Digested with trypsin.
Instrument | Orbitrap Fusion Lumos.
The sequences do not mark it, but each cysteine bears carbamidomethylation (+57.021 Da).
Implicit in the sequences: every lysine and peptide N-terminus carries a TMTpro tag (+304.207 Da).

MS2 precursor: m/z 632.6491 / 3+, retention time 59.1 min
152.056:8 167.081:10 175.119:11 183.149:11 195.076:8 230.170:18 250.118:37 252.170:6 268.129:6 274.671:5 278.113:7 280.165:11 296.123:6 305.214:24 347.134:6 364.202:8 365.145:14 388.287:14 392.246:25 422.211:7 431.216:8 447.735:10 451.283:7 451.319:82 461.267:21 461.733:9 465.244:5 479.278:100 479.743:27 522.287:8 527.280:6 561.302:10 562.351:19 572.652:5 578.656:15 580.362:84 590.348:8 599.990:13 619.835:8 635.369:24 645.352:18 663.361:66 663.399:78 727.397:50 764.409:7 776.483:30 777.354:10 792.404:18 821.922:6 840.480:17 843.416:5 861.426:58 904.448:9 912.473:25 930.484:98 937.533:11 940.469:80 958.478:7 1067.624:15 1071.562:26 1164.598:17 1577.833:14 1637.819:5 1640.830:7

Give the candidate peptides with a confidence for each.
SSPSES(ph)PLM(ox)EK
Posterior probability: 0.99
Alternatives: none close

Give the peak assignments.
479.278 -> b2, 580.362 -> y2, 451.319 -> y1, 663.399 -> y3-64, 663.361 -> b4, 861.426 -> b6-98, 727.397 -> y3, 776.483 -> y4-64, 1071.562 -> b8-98, 392.246 -> b1, 305.214 -> whole tag, 635.369 -> a4, 461.267 -> b2-18, 562.351 -> y2-18, 645.352 -> b4-18, 792.404 -> b5, 840.480 -> y4, 599.990 -> precursor-98^3, 937.533 -> y5, 364.202 -> y3^2, 764.409 -> a5, 958.478 -> b7-98, 451.283 -> a2

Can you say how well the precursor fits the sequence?
That is an error of +0.5 ppm, since the calculated m/z is 632.6488.